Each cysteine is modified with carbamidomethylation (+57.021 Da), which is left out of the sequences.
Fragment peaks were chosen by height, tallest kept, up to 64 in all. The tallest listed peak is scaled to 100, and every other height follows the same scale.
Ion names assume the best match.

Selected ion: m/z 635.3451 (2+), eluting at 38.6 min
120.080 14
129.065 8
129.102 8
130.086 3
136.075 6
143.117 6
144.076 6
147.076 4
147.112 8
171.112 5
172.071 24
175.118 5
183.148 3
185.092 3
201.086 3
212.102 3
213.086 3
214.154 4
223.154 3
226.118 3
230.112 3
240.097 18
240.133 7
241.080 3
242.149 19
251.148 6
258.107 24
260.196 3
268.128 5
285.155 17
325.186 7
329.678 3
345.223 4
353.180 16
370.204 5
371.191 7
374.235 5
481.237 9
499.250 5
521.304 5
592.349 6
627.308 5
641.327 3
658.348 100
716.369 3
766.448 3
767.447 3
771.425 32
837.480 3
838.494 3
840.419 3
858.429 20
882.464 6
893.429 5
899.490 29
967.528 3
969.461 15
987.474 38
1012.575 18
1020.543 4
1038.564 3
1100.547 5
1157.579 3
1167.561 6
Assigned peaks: 175.118 (y1 +R), 345.223 (y3 +LG), 658.348 (y6 +PSE), 329.678 (y6++), 899.490 (y8 +QI), 1012.575 (y9 +I), 258.107 (b2 +EQ), 371.191 (b3 +I), 499.250 (b4 +Q), 641.327 (y6-NH3), 882.464 (y8-NH3), 240.097 (b2-H2O), 241.080 (b2-NH3), 353.180 (b3-H2O), 481.237 (b4-H2O), 230.112 (a2), 143.117 (internal-LG-CO), 171.112 (internal-LG), 185.092 (internal-PS), 214.154 (internal-QI-CO), 242.149 (internal-QI), 370.204 (internal-QIQ)
Candidate: EQIQIPSELGR (99%)
Modified residues: none | Chemical formula: C54H92N16O19 | Share of listed intensity explained: 48% | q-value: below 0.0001 | Observed mass: 1268.676 Da

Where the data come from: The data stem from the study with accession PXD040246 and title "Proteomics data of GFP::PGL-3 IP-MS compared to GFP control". The sample was obtained from Caenorhabditis elegans. Digestion of the proteins employed trypsin. Fragmentation was carried out by HCD, with Orbitrap Exploris 480 as the instrument.